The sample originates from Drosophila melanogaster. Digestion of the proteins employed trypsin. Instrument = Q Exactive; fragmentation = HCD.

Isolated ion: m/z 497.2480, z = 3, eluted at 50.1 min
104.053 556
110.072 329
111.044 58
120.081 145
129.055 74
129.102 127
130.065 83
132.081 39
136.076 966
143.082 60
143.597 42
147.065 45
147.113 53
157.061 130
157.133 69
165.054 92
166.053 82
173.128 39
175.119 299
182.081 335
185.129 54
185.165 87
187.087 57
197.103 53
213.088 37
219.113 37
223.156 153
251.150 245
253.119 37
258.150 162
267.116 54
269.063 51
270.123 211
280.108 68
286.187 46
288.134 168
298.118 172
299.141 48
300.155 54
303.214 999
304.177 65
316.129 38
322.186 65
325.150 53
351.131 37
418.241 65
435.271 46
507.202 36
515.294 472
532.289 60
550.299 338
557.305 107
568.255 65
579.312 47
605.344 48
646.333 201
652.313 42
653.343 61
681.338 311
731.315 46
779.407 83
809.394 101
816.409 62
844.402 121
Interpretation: HLALDMYMPDKR (99%)
Chemical formula: C65H104N18O18S2; Error: +0.3 ppm; Bond coverage: 10 of 11; Source protein: Large ribosomal subunit protein uL6 (RpL9, P50882); Neutral mass: 1488.722 Da
Annotated peaks: imm M 104.053; imm H 110.072; imm Y 136.076; y2-NH3++ 143.597; int. LA-CO 157.133; y1+ 175.119; int. LA 185.129; int. PD 213.088; a2+ 223.156; b2+ 251.150; y4++ 258.150; y2-NH3+ 286.187; int. ALD 300.155; y2+ 303.214; b3-H2O+ 304.177; b3+ 322.186; y3+ 418.241; b4+ 435.271; y4+ 515.294; b5-H2O+ 532.289; b5+ 550.299; y5+ 646.333; a6+ 653.343; b6+ 681.338; y6+ 809.394; a7+ 816.409; b7+ 844.402